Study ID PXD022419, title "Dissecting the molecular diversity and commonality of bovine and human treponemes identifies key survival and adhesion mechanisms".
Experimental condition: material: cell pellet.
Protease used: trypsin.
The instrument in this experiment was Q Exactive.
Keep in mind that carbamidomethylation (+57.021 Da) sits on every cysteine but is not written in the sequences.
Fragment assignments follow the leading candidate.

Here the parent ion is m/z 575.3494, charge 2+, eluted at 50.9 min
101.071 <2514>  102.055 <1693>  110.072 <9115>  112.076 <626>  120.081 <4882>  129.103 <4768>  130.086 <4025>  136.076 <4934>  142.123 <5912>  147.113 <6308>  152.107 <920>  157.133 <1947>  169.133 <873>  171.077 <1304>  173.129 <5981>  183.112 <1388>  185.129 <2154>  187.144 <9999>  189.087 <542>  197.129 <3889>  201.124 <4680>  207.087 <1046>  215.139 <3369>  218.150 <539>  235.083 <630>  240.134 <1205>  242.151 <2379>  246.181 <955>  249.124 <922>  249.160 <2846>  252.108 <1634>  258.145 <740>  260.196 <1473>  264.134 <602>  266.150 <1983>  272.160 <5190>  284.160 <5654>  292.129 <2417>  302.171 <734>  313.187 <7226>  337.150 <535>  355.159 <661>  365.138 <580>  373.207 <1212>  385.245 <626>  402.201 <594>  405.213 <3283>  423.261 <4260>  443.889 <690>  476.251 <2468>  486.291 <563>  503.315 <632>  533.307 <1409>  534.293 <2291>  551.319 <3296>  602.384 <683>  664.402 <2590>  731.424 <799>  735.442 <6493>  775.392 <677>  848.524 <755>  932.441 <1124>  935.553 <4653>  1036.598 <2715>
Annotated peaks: y1 +K (147.113), y2 +I (260.196), y3 +Y (423.261), y4 +Q (551.319), y5 +I (664.402), y6 +A (735.442), y7 +I (848.524), y8 +S (935.553), y9 +T (1036.598), b2 +IT (215.139), b3 +S (302.171), b5 +IA (486.291), y1-H2O (129.103), y1-NH3 (130.086), y4-H2O (533.307), y4-NH3 (534.293), b2-H2O (197.129), b3-H2O (284.160), a2 (187.144), IA-CO internal (157.133), TS-H2O internal (171.077), SI-CO internal (173.129), SI-H2O internal (183.112), IA internal (185.129), TS internal (189.087), SI internal (201.124), IQ internal (242.151), QY-CO internal (264.134), SIA internal (272.160), QY internal (292.129), AIQ internal (313.187), TSIA internal (373.207), SIAI internal (385.245), IQY internal (405.213), AIQY internal (476.251), Q immonium (101.071), Y immonium (136.076)
Proposed peptides: {"ITSIAIQYIK": "near certain"}
Error: +3.2 ppm; Matched intensity: 73%; Protein match: Erythromycin esterase family protein (FUT82_07720, A0A0B7GVQ1); Location: 314-323; Order taken from the database: none
Probable second peptide in the scan: HNMILGHESCGEVVEVGSLVK [z=4] - y2 (246.181), b2 (252.108), y5 (503.315), y6 (602.384), y7 (731.424), b8 (932.441)